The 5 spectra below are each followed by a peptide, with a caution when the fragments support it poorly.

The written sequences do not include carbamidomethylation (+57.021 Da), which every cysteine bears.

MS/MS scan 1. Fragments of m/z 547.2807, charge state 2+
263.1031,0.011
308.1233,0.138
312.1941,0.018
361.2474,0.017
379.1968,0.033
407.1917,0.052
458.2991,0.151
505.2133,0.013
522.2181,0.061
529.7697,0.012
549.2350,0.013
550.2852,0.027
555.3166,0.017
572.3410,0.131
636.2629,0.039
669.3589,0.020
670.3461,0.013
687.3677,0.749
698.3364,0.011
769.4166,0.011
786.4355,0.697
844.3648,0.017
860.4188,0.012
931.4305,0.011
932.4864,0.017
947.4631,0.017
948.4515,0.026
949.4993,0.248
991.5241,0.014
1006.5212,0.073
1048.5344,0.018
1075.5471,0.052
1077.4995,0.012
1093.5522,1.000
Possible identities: {"SGYVDNPK(hib)K": "90%"}
Elemental formula: C48H76N12O17
Matched intensity: 92%
Backbone bonds with an ion: 7 of 8
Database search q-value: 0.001
Residues the ladder does not order: K8-K9
Fragment ions: 308.12 -> b3, 312.19 -> internal PK(hib), 361.25 -> y2, 379.20 -> a4, 407.19 -> b4, 458.30 -> y3, 522.22 -> b5, 555.32 -> y4-NH3, 572.34 -> y4, 636.26 -> b6, 669.36 -> y5-H2O, 670.35 -> y5-NH3, 687.37 -> y5, 769.42 -> y6-NH3, 786.44 -> y6, 949.50 -> y7, 1006.52 -> y8, 1093.55 -> prec

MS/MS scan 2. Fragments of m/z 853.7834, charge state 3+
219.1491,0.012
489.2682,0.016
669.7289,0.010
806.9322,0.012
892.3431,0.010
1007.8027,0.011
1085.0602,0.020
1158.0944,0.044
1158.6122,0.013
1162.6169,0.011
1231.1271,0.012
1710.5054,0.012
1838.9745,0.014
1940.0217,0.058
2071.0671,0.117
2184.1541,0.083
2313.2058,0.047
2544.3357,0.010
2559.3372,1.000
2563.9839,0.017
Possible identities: {"VFELMTNLHTK(hib)LEGFHTQISK": "25%"}
Fragment ions: 219.15 -> a2, 489.27 -> b4, 1838.97 -> y15, 1940.02 -> y16, 2071.07 -> y17, 2184.15 -> y18, 2313.21 -> y19, 2559.34 -> prec

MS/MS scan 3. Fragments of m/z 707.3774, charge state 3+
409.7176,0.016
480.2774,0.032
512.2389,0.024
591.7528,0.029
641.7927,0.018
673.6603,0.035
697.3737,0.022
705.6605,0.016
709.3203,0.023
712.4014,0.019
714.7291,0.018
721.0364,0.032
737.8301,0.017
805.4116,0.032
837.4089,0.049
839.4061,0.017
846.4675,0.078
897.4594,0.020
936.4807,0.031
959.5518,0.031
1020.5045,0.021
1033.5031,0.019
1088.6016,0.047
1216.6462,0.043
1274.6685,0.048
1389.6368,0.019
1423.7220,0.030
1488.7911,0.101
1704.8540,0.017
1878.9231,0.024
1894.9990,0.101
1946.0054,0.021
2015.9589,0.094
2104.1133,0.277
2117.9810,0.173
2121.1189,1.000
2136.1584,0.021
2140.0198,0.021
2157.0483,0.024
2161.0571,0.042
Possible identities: {"LKEYEAAVEQLK(hib)SEQIR": "85%"}
Elemental formula: C93H154N24O32
Matched intensity: 16%
Backbone bonds with an ion: 9 of 16
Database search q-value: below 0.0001
Residues the ladder does not order: L1-K2, E3-A7, S13-E14, Q15-I16
Fragment ions: 480.28 -> y7++, 805.41 -> b7, 846.47 -> y6, 959.55 -> y7, 1033.50 -> b9, 1216.65 -> y9, 1274.67 -> b11, 1488.79 -> b12, 1704.85 -> b14, 1878.92 -> y15, 1946.01 -> b16

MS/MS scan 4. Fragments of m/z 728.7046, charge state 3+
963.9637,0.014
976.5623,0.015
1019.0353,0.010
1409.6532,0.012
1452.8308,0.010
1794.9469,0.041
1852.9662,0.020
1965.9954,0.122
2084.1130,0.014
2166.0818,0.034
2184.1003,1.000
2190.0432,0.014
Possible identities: {"FADGPDEVHQLTVAK(prop)MELK": "30%", "FADGPDEVHQLTVAKMELK(prop)": "5%"}
Fragment ions for the leading candidate: 1019.04 -> y18++, 1409.65 -> b13, 1452.83 -> y12, 1966.00 -> y17, 2184.10 -> prec

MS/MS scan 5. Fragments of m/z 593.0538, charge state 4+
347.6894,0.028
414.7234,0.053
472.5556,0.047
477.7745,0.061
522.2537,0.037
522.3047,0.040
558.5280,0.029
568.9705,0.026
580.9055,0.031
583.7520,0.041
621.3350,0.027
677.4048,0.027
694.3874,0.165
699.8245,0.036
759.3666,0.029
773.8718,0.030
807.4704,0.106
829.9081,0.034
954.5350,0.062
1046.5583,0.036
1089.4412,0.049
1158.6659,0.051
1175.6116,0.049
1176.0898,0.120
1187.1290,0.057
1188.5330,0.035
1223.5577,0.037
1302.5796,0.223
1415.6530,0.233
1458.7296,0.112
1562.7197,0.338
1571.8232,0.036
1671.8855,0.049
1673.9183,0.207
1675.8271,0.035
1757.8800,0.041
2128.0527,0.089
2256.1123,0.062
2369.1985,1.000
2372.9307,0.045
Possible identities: {"IQHTK(hib)IFINNEWHDSVSSK": "40%"}
Fragment ions: 472.56 -> y12+++, 477.77 -> b7++, 694.39 -> b5, 699.82 -> y12-NH3++, 759.37 -> y7, 807.47 -> b6, 829.91 -> y14-NH3++, 954.54 -> b7, 1188.53 -> y10, 1302.58 -> y11, 1415.65 -> y12, 1562.72 -> y13, 1675.83 -> y14, 2128.05 -> y17, 2256.11 -> y18, 2369.20 -> prec

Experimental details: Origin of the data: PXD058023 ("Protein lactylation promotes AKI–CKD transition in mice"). The sample material stems from Mus musculus. Digestion of the proteins employed trypsin. The experiment used timsTOF Pro as its mass spectrometer. The peak lists were processed by MaxQuant, which moves fragments of known charge to their 1+ m/z.